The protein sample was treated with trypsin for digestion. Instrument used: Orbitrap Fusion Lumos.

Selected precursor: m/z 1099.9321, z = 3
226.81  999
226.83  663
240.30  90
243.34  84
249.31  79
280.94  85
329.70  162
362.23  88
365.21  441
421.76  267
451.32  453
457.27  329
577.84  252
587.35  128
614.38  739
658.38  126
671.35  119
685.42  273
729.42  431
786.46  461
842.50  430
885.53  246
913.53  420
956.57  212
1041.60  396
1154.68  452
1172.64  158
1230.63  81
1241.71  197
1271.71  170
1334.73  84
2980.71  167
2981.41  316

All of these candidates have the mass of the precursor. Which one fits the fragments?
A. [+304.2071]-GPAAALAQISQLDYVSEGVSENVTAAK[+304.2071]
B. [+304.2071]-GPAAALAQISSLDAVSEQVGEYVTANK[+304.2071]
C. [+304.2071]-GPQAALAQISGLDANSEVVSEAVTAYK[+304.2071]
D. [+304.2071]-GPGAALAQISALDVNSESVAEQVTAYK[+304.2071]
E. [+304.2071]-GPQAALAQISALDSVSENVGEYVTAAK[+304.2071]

C; [+304.2071]-GPQAALAQISGLDANSEVVSEAVTAYK[+304.2071]. Per candidate, the matched b and y ions number 2 for A, 3 for B, 17 for C, 10 for D and 11 for E.

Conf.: firm
Explained peaks: 362.23 = b1; 451.32 = y1; 587.35 = b3; 614.38 = y2; 658.38 = b4; 685.42 = y3; 729.42 = b5; 786.46 = y4; 842.50 = b6; 885.53 = y5; 913.53 = b7; 956.57 = y6; 1041.60 = b8; 1154.68 = b9; 1172.64 = y8; 1241.71 = b10; 1271.71 = y9